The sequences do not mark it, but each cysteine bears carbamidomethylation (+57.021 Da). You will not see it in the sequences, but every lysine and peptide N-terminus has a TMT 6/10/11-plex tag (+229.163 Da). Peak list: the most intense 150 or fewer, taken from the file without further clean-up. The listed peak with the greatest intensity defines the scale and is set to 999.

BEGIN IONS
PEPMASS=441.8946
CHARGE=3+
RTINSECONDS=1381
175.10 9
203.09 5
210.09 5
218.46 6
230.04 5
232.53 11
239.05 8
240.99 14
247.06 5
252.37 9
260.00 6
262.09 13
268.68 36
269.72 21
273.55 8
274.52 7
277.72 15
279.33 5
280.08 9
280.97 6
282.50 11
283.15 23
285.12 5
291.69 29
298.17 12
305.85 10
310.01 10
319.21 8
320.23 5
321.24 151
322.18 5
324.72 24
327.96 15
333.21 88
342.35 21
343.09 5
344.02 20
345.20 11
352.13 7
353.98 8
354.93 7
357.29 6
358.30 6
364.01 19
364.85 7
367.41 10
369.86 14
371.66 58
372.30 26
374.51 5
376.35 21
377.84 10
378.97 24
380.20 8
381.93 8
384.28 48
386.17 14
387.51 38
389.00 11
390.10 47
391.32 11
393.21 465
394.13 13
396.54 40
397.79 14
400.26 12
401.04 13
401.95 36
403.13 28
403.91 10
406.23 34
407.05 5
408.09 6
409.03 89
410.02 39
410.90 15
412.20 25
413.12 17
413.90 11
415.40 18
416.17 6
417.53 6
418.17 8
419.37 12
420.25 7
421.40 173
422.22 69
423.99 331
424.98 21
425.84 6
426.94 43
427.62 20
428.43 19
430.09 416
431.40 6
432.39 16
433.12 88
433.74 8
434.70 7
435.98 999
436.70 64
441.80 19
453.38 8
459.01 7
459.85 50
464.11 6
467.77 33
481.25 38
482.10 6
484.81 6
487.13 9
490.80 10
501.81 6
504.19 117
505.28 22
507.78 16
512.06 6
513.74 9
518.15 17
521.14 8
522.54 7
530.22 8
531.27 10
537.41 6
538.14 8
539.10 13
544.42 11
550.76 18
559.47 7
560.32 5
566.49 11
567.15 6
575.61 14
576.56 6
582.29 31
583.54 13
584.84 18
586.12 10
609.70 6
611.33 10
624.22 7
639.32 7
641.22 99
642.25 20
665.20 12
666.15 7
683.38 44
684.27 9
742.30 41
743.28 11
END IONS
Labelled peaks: 435.98 parent-H2O^3; 321.24 y5^2; 504.19 y4; 641.22 y5; 333.21 b4-H2O^2; 371.66 y6^2; 390.10 y3; 683.38 b4; 742.30 y6; 481.25 b2; 467.77 b6^2; 582.29 b3; 505.28 y4+i; 642.25 y5+i; 743.28 y6+i; 684.27 b4+i; 482.10 b2+i
Candidates: {"NHTTHNQSR": 0.99}
Mods: only the fixed ones; Calculated mass: 1322.6642 Da; Precursor error: -1.7 ppm; Explained intensity: 35%; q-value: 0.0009; Order not fixed by the main ion series: N1-H2, Q7-R9

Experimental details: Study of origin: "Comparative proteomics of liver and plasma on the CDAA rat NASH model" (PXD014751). Species of origin: Rattus norvegicus. Experimental condition: strain: Han Wistar (RjHan:WI); time: 12 weeks on diet; diet: CDAA and CSAA animals mixed in one TMT plex. The peptides come from proteins digested with trypsin. Note that the data were acquired on Orbitrap Fusion Lumos with CID fragmentation. Fragment tolerance: 0.5 m/z.